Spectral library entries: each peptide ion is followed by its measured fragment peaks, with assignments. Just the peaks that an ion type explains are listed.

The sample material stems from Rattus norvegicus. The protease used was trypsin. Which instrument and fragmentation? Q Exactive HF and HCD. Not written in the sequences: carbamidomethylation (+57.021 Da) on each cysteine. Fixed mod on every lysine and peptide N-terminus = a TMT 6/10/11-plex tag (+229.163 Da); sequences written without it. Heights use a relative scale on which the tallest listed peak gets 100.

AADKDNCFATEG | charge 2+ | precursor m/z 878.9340
726.3730 : 100 (b9²⁺) | 230.1707 : 77 (tag ion) | 690.8530 : 64 (b8²⁺) | 776.8960 : 64 (b10²⁺) | 870.4271 : 60 (prec-NH3²⁺) | 487.2716 : 57 (b3) |
841.4194 : 53 (b11²⁺) | 617.3200 : 46 (b7²⁺) | 869.9356 : 29 (prec-H2O²⁺) | 1270.5940 : 26 (y9) | 767.8870 : 24 (b10-H2O²⁺) | 301.2068 : 21 (b1) |
959.5571 : 19 (b5) | 832.4092 : 18 (b11-H2O²⁺) | 537.3030 : 16 (b6²⁺) | 372.2449 : 13 (b2) | 231.0978 : 10 (int TE) | 306.1288 : 9 (y3) |
205.0815 : 8 (y2) | 187.0715 : 8 (y2-H2O) | 273.2109 : 8 (a1)
Match probability: 99%

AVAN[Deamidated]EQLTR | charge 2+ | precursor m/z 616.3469
175.1193 : 100 (y1) | 230.1706 : 68 (tag ion) | 586.3447 : 62 (b4) | 646.3541 : 55 (y5) | 843.4429 : 30 (b6) | 301.2084 : 28 (b1) |
715.3896 : 23 (b5) | 931.4856 : 20 (y8) | 517.3111 : 19 (y4) | 1057.5585 : 17 (b8) | 400.2787 : 17 (b2) | 832.4249 : 16 (y7) |
273.2145 : 15 (a1) | 259.1422 : 15 (y2-NH3) | 158.0930 : 15 (y1-NH3) | 956.5314 : 12 (b7) | 112.0876 : 11 (imm R-NH3) | 471.3165 : 11 (b3) |
102.0556 : 9 (imm E) | 101.0717 : 7 (imm Q)
Match probability: 99%